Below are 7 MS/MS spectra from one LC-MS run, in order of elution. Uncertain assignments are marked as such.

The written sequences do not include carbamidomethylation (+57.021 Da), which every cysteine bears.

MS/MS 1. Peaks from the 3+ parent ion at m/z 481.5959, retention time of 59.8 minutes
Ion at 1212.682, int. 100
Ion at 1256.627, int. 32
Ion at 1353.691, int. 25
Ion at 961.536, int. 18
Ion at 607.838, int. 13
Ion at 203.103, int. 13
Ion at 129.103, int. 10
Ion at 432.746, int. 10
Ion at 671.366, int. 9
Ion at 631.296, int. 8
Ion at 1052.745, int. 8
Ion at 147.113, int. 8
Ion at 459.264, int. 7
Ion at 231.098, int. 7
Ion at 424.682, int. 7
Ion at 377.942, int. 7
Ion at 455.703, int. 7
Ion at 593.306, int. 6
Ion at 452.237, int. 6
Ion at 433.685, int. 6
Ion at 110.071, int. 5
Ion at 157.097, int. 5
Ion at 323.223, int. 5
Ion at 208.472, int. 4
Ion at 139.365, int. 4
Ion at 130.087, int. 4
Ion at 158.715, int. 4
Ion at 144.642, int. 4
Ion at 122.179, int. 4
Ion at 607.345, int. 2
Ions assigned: a2 203.103, b2 231.098, y5 459.264, y13(2+) 671.366, y12 1212.682
Rank 1: TEGLLRDAQGVGAR (prob. 55%); alternatively something unlisted (prob. 45%)

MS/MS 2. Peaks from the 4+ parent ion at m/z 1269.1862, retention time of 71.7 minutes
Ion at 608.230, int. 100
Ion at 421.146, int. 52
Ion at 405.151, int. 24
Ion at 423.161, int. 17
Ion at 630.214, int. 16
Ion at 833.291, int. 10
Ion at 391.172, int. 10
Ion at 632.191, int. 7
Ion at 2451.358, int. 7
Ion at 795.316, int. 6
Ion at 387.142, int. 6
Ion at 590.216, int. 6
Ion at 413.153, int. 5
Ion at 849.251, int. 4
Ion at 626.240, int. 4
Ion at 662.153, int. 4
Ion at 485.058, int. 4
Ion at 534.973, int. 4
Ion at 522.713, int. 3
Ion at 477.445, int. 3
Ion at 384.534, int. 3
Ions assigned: none
Rank 1: unknown

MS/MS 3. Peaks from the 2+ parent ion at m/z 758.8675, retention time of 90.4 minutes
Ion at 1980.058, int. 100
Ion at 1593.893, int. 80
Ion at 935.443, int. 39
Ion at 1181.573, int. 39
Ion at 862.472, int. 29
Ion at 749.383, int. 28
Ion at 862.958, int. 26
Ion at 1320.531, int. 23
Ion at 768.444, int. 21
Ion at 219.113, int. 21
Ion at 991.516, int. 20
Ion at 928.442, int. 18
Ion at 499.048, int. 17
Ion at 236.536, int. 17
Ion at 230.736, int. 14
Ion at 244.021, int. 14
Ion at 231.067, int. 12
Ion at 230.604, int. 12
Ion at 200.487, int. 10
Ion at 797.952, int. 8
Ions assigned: y6 749.383, y8 935.443, y10 1181.573
Rank 1: TAYFVDAPYQVDK (prob. 75%); alternatively something unlisted (prob. 25%)

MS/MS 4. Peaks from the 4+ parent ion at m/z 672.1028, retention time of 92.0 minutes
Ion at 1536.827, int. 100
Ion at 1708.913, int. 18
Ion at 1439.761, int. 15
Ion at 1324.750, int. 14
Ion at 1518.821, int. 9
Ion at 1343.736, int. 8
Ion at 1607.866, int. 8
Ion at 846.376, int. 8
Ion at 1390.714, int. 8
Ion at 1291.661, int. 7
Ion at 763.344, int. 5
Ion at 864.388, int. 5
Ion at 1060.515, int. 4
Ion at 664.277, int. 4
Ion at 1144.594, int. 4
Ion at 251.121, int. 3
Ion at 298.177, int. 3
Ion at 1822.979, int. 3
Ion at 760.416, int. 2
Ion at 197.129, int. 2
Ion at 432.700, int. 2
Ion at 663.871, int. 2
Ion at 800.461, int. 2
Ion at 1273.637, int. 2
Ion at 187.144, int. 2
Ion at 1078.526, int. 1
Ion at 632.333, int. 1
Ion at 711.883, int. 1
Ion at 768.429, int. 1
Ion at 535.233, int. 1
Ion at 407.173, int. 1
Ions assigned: none
Rank 1: no reliable match

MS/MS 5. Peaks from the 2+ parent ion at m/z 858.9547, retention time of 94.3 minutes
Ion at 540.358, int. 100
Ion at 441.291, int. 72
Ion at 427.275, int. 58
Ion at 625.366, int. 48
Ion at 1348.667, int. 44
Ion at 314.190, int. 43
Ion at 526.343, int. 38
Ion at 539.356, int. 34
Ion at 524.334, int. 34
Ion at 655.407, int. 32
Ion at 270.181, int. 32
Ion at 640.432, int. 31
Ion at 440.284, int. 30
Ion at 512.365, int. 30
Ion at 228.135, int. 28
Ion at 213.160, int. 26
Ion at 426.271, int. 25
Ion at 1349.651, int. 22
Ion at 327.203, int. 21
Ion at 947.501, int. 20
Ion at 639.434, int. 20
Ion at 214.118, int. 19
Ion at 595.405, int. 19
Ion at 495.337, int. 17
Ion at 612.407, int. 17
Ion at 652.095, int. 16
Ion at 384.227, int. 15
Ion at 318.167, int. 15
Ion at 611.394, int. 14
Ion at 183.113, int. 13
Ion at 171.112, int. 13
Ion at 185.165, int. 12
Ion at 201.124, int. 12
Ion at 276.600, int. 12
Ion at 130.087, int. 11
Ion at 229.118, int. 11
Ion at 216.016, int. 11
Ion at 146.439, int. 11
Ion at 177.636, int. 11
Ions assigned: y1-NH3 130.087, b2 171.112, y2-NH3 201.124, b3 270.181, y9 947.501, y14 1348.667
Rank 1: IGVVSADGATTLDGLEAK (prob. 60%); alternatively something unlisted (prob. 40%)

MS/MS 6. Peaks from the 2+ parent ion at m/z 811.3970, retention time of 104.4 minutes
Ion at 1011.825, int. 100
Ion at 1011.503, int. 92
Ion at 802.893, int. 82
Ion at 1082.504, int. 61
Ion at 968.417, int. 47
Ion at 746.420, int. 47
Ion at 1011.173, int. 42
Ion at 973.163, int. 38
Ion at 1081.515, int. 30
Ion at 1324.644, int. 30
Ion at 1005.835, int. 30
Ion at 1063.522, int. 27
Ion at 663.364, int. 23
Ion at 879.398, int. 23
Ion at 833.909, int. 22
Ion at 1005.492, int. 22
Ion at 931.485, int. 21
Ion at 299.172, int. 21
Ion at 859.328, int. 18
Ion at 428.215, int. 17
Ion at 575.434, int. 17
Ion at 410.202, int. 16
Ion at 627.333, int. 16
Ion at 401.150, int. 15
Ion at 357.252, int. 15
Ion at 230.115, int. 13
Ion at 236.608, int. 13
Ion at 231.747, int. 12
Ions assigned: b3 299.172, b4-H2O 410.202, b4 428.215, precursor-NH3(2+) 802.893, y8 968.417, y9 1081.515
Rank 1: QGLEIIAQCFDEAK (prob. 70%); alternatively something unlisted (prob. 30%)

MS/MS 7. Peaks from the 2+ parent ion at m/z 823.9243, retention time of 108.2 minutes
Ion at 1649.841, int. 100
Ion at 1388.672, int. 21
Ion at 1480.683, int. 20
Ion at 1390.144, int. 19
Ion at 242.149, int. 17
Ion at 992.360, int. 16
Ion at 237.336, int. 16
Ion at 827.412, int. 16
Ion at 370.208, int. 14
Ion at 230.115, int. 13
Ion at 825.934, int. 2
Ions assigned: b3 242.149, b4 370.208, y12-NH3 1388.672
Rank 1: GLAQSWTELANLESK (prob. 55%); alternatively something unlisted (prob. 45%)

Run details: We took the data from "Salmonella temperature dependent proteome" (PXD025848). Organism of origin: Salmonella enterica subsp. enterica serovar Typhimurium str. 14028S. The study examines how Salmonella Typhimurium adapts its proteome to growth outside the host, combining nutrient-rich (LB) or minimal (PCN) medium with growth temperatures from 8 °C to 37 °C. Whole-cell lysates of wild-type cultures at late-log phase were analysed by label-free quantification, with three biological replicates per condition. Each lower temperature was compared with 37 °C in the same medium. Experimental condition: strain: 14028s (NCTC 12023); genotype: wild type; material: whole cell lysate; treatment: growth temperature 20 °C; medium: LB medium. Digestion of the proteins employed trypsin. Data acquired on Q Exactive.